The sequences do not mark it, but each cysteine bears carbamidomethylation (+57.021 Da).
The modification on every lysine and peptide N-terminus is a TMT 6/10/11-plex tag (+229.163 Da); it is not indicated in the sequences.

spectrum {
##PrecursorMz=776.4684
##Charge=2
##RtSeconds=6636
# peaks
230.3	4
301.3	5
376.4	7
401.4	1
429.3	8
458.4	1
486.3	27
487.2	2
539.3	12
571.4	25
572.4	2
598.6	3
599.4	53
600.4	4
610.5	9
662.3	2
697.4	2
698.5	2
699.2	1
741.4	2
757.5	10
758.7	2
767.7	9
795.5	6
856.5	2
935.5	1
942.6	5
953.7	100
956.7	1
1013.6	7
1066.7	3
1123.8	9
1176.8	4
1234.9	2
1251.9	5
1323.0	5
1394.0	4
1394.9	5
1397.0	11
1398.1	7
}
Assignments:
| m/z | ion |
|---|---|
| 376.4 | y1 +K |
| 539.3 | y2 +Y |
| 610.5 | y3 +A |
| 757.5 | y4 +F |
| 856.5 | y5 +V |
| 953.7 | y6 +P |
| 1066.7 | y7 +I |
| 1123.8 | y8 +G |
| 1251.9 | y9 +Q |
| 301.3 | b1 +A |
| 429.3 | b2 +Q |
| 486.3 | b3 +G |
| 599.4 | b4 +I |
| 795.5 | b6 +PV |
| 942.6 | b7 +F |
| 1013.6 | b8 +A |
| 1176.8 | b9 +Y |
| 1234.9 | y9-NH3 |
| 401.4 | a2 |
| 458.4 | a3 |
| 571.4 | a4 |
| 767.7 | precursor-H2O 2+ |
| 487.2 | b3 M+1 |
| 600.4 | b4 M+1 |
| 758.7 | y4 M+1 |
Top candidate: AQGIPVFAYK (confident)
PTMs: only the fixed ones | Bond coverage: 9 of 9 | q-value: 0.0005 | Taxon: Paratrimastix pyriformis | Order not shown by the fragments: none

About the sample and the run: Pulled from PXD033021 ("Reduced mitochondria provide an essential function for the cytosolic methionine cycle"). The biological source of the sample is Paratrimastix pyriformis. Digest: trypsin. Spectra from Orbitrap Fusion, fragmentation method CID. MS2 resolution: low (0.5 m/z tolerance).